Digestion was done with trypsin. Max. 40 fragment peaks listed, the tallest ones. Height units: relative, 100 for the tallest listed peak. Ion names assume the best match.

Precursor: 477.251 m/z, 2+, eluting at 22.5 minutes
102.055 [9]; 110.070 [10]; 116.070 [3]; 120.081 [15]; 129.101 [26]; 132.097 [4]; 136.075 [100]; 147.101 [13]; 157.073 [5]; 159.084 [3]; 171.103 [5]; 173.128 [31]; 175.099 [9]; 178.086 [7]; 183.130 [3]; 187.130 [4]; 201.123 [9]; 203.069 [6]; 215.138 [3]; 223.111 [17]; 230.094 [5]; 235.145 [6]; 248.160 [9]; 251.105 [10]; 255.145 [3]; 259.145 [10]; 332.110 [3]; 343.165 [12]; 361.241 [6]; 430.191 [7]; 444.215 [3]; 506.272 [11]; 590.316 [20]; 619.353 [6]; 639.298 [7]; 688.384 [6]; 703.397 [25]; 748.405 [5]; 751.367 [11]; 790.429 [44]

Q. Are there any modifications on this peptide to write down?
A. None to report.

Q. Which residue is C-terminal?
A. Residue: lysine (K).

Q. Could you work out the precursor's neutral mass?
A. It is 952.487 Da, since (m/z − 1.00728) × 2 gives that value.

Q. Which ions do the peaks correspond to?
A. y(2) at 248.160 | y(3) at 361.241 | y(5) at 590.316 | y(6) at 703.397 | y(7) at 790.429 | b(2) at 251.105 | y(1)-H2O at 129.101 | a(2) at 223.111 | internal SI-CO at 173.128 | internal SI at 201.123 | internal LT at 215.138 | internal SIND at 430.191 | Imm-Y at 136.075

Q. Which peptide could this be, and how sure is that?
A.
  YSINDLTK	secure, 98%

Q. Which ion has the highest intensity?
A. Peak at m/z 136.075, assigned Imm-Y: the immonium ion of tyrosine.